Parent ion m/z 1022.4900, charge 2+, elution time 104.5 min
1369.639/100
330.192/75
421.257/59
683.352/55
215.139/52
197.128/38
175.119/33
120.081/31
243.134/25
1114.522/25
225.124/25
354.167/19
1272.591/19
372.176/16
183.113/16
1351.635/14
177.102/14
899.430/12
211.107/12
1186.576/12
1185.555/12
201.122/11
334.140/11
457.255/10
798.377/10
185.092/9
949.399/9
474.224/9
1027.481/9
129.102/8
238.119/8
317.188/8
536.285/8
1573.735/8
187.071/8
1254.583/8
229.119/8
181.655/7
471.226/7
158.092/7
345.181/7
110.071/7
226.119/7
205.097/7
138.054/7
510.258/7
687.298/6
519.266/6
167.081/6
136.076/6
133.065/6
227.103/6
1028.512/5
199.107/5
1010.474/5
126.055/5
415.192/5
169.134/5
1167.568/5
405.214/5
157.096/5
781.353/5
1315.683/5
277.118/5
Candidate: EIEVGFPSASQTDFDFVR (confident, 99%)
Molecular formula: C92H134N22O31 | Theoretical neutral mass: 2042.9585 Da | Matched intensity: 67% | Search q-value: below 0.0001 | Protein: 2-isopropylmalate synthase (leuA, P9WQB3) | Precursor neutral mass: 2042.965 Da | Stretches of unproven order: E1-I2, G5-F6, F16-V17
Annotation:
1369.639/100 (y(12))
330.192/75 (?)
421.257/59 (y(3))
683.352/55 (y(5))
215.139/52 (a(2))
197.128/38 (?)
175.119/33 (y(1))
120.081/31 (Imm-F)
243.134/25 (b(2))
1114.522/25 (y(9))
225.124/25 (b(2)-H2O)
354.167/19 (b(3)-H2O)
1272.591/19 (y(11))
372.176/16 (b(3))
183.113/16 (?)
1351.635/14 (y(12)-H2O)
177.102/14 (internal-GF-CO)
899.430/12 (y(7))
211.107/12 (internal-EV-H2O)
1186.576/12 (?)
1185.555/12 (y(10))
201.122/11 (internal-EV-CO)
334.140/11 (?)
457.255/10 (?)
798.377/10 (y(6))
185.092/9 (internal-PS)
949.399/9 (?)
474.224/9 (?)
1027.481/9 (y(8))
129.102/8 (internal-VG-CO)
238.119/8 (?)
317.188/8 (?)
536.285/8 (y(4))
1573.735/8 (y(14))
187.071/8 (?)
1254.583/8 (y(11)-H2O)
229.119/8 (internal-EV)
181.655/7 (?)
471.226/7 (?)
158.092/7 (y(1)-NH3)
345.181/7 (?)
110.071/7 (?)
226.119/7 (?)
205.097/7 (internal-GF)
138.054/7 (?)
510.258/7 (b(5)-H2O)
687.298/6 (?)
519.266/6 (y(4)-NH3)
167.081/6 (internal-PS-H2O)
136.076/6 (?)
133.065/6 (?)
227.103/6 (?)
1028.512/5 (?)
199.107/5 (?)
1010.474/5 (y(8)-NH3)
126.055/5 (?)
415.192/5 (?)
169.134/5 (?)
1167.568/5 (?)
405.214/5 (?)
157.096/5 (internal-VG)
781.353/5 (y(6)-NH3)
1315.683/5 (?)
277.118/5 (?)

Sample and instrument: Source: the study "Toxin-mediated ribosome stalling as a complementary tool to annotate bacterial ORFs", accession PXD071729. The specimen is from Mycobacterium tuberculosis H37Rv. The proteins had been digested by trypsin. What were the spectra measured on? Orbitrap Eclipse.